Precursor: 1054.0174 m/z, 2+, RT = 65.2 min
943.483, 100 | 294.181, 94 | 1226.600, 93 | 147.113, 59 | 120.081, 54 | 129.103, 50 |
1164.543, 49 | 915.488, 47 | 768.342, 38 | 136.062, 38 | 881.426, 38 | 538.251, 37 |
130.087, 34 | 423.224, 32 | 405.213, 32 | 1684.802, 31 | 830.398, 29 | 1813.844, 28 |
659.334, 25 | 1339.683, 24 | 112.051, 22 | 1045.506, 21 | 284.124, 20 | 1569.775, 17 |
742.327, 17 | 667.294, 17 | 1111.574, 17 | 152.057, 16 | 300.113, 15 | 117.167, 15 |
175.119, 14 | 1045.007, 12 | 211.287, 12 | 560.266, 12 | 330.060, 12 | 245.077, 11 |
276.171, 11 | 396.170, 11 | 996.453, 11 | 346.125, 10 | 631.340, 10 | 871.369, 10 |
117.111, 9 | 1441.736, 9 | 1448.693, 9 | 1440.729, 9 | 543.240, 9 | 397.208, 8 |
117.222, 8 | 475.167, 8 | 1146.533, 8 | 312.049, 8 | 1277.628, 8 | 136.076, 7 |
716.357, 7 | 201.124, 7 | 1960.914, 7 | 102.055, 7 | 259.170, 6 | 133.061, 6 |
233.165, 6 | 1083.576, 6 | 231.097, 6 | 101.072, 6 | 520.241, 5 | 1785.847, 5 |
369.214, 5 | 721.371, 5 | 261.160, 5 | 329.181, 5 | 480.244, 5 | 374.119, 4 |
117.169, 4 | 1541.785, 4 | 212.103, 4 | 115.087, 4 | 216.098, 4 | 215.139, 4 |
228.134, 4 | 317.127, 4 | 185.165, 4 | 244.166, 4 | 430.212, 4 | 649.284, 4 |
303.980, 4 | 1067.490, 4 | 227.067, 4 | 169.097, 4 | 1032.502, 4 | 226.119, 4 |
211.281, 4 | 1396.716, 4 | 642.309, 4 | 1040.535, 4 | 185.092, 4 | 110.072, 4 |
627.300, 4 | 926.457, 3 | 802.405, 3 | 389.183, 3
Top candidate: C(+39.99)RLFVGNLPADITEDEFK
Chance of being right: 75%
Measured neutral mass: 2106.020 Da
Ions assigned: 102.055 is imm(E) | 120.081 is imm(F) | 129.103 is y1-H2O | 130.087 is y1-NH3 | 147.113 is y1 | 169.097 is int PA | 215.139 is int IT | 227.067 is int ED-H2O | 228.134 is int NL | 231.097 is int TE | 233.165 is int LF-CO | 245.077 is int ED | 261.160 is int LF | 276.171 is y2-H2O | 284.124 is int PAD | 294.181 is y2 | 300.113 is b2 | 346.125 is int TED | 374.119 is int EDE | 396.170 is b3-NH3 | 397.208 is int LPAD | 405.213 is y3-H2O | 423.224 is y3 | 475.167 is int TEDE | 520.241 is y4-H2O | 538.251 is y4 | 543.240 is b4-NH3 | 560.266 is b4 | 627.300 is int PADITE | 631.340 is a5 | 642.309 is b5-NH3 | 649.284 is y5-H2O | 659.334 is b5 | 667.294 is y5 | 716.357 is b6 | 768.342 is y6 | 802.405 is a7 | 830.398 is b7 | 881.426 is y7 | 915.488 is a8 | 926.457 is b8-NH3 | 943.483 is b8 | 996.453 is y8 | 1040.535 is b9 | 1045.007 is precursor-H2O(2+) | 1045.506 is precursor-NH3(2+) | 1067.490 is y9 | 1083.576 is a10 | 1111.574 is b10 | 1146.533 is y10-H2O | 1164.543 is y10 | 1226.600 is b11 | 1277.628 is y11 | 1339.683 is b12 | 1440.729 is b13 | 1441.736 is b13+i | 1448.693 is y13 | 1541.785 is a14 | 1569.775 is b14 | 1684.802 is b15 | 1785.847 is a16 | 1813.844 is b16 | 1960.914 is b17

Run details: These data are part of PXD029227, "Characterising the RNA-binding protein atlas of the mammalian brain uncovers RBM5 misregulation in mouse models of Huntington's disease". Organism: Mus musculus. Experimental condition: material: brain hemisphere dissociated cells; genotype: wild type (R6/2 littermate); treatment: UV cross-linked (254 nm); extract: oligo(dT) pull-down of RNA-bound peptides; method: Q Exactive HF, C18 nanoLC, DDA. Proteolytic enzyme: trypsin. Precursors were fragmented using HCD.